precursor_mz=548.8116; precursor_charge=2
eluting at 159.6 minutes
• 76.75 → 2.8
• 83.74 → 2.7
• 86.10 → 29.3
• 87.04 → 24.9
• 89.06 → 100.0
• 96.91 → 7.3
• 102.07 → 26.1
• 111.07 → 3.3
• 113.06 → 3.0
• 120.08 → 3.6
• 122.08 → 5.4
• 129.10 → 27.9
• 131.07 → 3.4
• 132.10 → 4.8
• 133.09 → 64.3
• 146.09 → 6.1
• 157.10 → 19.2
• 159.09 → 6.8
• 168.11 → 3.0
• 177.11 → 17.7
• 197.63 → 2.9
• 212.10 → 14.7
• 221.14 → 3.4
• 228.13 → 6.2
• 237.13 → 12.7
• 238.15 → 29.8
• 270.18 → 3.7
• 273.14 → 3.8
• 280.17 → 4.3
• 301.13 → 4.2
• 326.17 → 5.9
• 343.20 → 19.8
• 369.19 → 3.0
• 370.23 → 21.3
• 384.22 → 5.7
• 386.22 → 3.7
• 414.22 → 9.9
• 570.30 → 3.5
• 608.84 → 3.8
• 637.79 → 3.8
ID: [Carbamyl]-ILNWIAPNL
Match probability: 75%
Observed mass: 1095.609 Da
Explained peaks:
• 76.75 → 2.8 ?
• 83.74 → 2.7 ?
• 86.10 → 29.3 imm(L/I)
• 87.04 → 24.9 ?
• 89.06 → 100.0 ?
• 96.91 → 7.3 ?
• 102.07 → 26.1 ?
• 111.07 → 3.3 ?
• 113.06 → 3.0 ?
• 120.08 → 3.6 ?
• 122.08 → 5.4 ?
• 129.10 → 27.9 a1
• 131.07 → 3.4 ?
• 132.10 → 4.8 y1
• 133.09 → 64.3 ?
• 146.09 → 6.1 ?
• 157.10 → 19.2 b1
• 159.09 → 6.8 imm(W)
• 168.11 → 3.0 ?
• 177.11 → 17.7 ?
• 197.63 → 2.9 ?
• 212.10 → 14.7 ?
• 221.14 → 3.4 ?
• 228.13 → 6.2 y2-H2O
• 237.13 → 12.7 ?
• 238.15 → 29.8 ?
• 270.18 → 3.7 b2
• 273.14 → 3.8 ?
• 280.17 → 4.3 ?
• 301.13 → 4.2 ?
• 326.17 → 5.9 y3-NH3
• 343.20 → 19.8 y3
• 369.19 → 3.0 ?
• 370.23 → 21.3 ?
• 384.22 → 5.7 b3
• 386.22 → 3.7 ?
• 414.22 → 9.9 ?
• 570.30 → 3.5 b4
• 608.84 → 3.8 ?
• 637.79 → 3.8 ?

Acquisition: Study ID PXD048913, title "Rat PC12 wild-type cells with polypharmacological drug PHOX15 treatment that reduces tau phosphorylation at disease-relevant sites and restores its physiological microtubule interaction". Organism: Rattus norvegicus. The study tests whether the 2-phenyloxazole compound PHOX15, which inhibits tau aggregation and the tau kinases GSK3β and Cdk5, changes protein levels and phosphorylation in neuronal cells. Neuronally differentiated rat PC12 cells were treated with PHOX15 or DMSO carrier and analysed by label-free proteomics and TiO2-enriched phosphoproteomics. Digestion was done with trypsin. MS/MS acquired on Q Exactive.